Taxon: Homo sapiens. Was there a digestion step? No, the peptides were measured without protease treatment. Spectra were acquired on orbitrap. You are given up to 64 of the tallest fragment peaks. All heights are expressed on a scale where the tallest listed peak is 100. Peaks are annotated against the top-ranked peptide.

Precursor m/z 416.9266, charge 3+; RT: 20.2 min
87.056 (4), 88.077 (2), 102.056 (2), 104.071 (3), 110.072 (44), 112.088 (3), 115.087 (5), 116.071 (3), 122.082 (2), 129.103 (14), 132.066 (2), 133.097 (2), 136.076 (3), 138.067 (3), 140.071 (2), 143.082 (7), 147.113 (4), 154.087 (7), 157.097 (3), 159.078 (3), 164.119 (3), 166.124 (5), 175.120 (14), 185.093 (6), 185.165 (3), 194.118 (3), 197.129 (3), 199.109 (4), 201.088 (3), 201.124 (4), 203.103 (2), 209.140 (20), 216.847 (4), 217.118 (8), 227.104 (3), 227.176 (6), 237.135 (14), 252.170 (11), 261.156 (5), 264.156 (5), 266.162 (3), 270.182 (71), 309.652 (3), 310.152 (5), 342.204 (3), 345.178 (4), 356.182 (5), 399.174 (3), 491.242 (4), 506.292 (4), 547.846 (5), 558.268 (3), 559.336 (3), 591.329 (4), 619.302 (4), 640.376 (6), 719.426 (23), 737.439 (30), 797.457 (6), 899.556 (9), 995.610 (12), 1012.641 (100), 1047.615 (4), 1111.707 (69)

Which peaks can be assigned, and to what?
y(1) 175.12
y(5) 559.34
y(8) 899.56
y(9) 1012.64
y(10) 1111.71
b(2) 237.14
y(9)-NH3 995.61
y(10)-NH3^2 547.85
a(2) 209.14
Imm-H 110.07
Imm-R-NH3 112.09

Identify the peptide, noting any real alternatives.
HVIAIRAGKQR
Reliability: probable
Other possibilities: none found

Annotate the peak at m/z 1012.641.
The ion y(9) accounts for m/z 1012.641: the last 9 residues (IAIRAGKQR), charge 1+.